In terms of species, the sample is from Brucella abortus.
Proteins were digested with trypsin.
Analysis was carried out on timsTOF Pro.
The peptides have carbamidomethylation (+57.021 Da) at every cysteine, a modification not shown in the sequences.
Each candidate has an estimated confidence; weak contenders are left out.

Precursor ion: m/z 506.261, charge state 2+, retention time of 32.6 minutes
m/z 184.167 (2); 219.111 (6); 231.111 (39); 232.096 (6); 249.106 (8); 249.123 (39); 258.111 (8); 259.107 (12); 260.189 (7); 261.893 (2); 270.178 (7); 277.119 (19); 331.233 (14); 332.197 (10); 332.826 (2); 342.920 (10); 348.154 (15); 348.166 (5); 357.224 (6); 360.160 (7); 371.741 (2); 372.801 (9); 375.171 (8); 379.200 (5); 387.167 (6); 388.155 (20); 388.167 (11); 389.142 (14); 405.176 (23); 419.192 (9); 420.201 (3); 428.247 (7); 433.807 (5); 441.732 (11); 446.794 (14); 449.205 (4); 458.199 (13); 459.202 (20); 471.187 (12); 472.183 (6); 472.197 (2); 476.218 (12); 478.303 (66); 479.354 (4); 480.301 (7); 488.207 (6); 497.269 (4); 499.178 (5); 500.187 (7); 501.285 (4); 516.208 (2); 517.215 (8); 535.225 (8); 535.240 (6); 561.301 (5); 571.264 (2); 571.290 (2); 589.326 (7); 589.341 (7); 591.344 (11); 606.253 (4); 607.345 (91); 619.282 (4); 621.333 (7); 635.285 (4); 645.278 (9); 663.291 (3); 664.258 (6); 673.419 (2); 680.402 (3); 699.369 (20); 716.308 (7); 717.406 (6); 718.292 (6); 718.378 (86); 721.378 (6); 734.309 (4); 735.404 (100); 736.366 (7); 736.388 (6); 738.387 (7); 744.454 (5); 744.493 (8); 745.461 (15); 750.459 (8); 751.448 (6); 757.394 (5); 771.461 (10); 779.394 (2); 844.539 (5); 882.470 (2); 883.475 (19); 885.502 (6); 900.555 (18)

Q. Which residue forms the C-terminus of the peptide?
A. K = lysine.

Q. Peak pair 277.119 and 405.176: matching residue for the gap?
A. Observed difference: 128.057. Matching residue: glutamine (Q). Residue mass: 128.059.

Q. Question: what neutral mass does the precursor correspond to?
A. The calculation (m/z − 1.00728) × 2 returns 1010.507 Da.

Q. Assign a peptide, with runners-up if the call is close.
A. EFQEFALK
Match probability: 0.99

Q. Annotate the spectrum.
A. internal-FA 219.111 | a2 249.123 | b2-H2O 259.107 | b2 277.119 | y3 331.233 | internal-FAL 332.197 | internal-EFA 348.154 | b3-H2O 387.167 | b3-NH3 388.155 | b3 405.176 | y7^2 441.732 | y4 478.303 | b4-H2O 516.208 | y5-H2O 589.341 | y5 607.345 | b5-NH3 664.258 | y6-NH3 718.378 | b6-H2O 734.309 | y6 735.404 | y7 882.470

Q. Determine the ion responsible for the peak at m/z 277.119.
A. The ion observed at m/z 277.119 is b2. It represents the first 2 residues (EF), charge 1+.

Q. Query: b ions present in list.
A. b2 and b3.